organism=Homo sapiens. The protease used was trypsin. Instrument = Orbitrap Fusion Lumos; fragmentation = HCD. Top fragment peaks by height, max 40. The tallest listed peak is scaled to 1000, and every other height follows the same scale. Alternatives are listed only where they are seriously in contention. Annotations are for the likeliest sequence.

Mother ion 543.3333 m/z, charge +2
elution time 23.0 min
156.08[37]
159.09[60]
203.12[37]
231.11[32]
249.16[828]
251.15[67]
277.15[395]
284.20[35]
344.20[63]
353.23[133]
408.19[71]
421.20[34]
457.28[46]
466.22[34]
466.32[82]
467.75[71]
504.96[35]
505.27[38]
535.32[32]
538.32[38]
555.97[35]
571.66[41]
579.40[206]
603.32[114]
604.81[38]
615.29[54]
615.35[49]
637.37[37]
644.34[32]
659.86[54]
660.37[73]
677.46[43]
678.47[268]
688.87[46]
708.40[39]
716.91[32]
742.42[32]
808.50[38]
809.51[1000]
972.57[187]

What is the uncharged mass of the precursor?
Applying (m/z − 1.00728) × 2 yields 1084.652 Da.

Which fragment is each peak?
353.23 [y(3)+], 466.32 [y(4)+], 579.40 [y(5)+], 678.47 [y(6)+], 809.51 [y(7)+], 972.57 [y(8)+], 277.15 [b(2)+], 408.19 [b(3)+], 249.16 [a(2)+], 203.12 [internal-MV-CO], 231.11 [internal-MV], 344.20 [internal-MVL], 457.28 [internal-MVLI]

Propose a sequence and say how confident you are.
LYMVLITTK(+4) - confident

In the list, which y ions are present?
y3, y4, y5, y6, y7 and y8.

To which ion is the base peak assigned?
The peak at m/z 809.51 is y(7)+: the last 7 residues (MVLITTK), charge 1+.